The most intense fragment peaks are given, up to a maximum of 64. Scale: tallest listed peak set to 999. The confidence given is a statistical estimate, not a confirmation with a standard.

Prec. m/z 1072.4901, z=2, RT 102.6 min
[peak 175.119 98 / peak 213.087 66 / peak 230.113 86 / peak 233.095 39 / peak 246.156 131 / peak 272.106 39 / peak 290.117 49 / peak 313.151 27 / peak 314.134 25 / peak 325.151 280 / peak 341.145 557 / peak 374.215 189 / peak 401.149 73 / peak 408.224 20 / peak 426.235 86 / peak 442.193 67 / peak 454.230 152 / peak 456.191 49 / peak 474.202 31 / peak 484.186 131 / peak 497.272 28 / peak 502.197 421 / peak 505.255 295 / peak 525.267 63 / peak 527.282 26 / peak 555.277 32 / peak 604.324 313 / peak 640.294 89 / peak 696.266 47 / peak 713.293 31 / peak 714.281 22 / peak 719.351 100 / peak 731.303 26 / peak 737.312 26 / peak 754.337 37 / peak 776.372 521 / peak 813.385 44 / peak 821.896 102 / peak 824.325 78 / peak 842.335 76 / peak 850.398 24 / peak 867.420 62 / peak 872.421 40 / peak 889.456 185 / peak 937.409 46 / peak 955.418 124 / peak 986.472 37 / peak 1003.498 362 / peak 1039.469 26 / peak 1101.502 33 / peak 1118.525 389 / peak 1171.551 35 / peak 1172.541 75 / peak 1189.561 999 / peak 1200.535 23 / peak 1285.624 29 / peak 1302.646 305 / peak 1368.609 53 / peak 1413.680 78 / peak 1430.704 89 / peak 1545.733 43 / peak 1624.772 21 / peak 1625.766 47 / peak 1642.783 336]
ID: (pyro)-QTGMTPDQIADNLGDVMQAR - near certain, 99%
Modifications: cyclisation to pyroglutamate on the N-terminus | Formula: C87H142N26O33S2 | Calculated mass: 2142.9674 Da | Precursor mass error: -0.8 ppm | Bond coverage: 17 of 19 | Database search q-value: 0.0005 | Neutral mass: 2142.966 Da
Explained peaks: 175.119: y1, 246.156: y2, 374.215: y3, 505.255: y4, 604.324: y5, 719.351: y6, 776.372: y7, 889.456: y8, 1003.498: y9, 1118.525: y10, 1189.561: y11, 1302.646: y12, 1430.704: y13, 1545.733: y14, 1642.783: y15, 821.896: y15^2, 872.421: y16^2, 213.087: b2, 401.149: b4, 502.197: b5, 714.281: b7, 842.335: b8, 955.418: b9, 1368.609: b13, 986.472: y9-NH3, 1101.502: y10-NH3, 1171.551: y11-H2O, 1172.541: y11-NH3, 1285.624: y12-NH3, 1413.680: y13-NH3, 1624.772: y15-H2O, 1625.766: y15-NH3, 813.385: y15-NH3^2, 484.186: b5-H2O, 696.266: b7-H2O, 824.325: b8-H2O, 937.409: b9-H2O, 474.202: a5, 233.095: int MT, 272.106: int TGM-H2O, 290.117: int TGM, 314.134: int TPD, 341.145: int PDQ, 442.193: int TPDQ, 454.230: int PDQI, 525.267: int PDQIA, 640.294: int PDQIAD

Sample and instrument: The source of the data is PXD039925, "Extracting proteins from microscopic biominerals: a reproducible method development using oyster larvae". Biological source: Magallana hongkongensis. Larval shell proteins resuspended in 8 M urea, reduced with TCEP, alkylated with iodoacetamide, quenched with DTT, trypsin digested, C18 desalted; nanoLC (Ultimate 3000) with Orbitrap Fusion Lumos MS/MS. Recorded for this sample: material: larval shell; time: larva. Peptides were generated by digestion with trypsin. These are HCD spectra acquired on Orbitrap Fusion Lumos.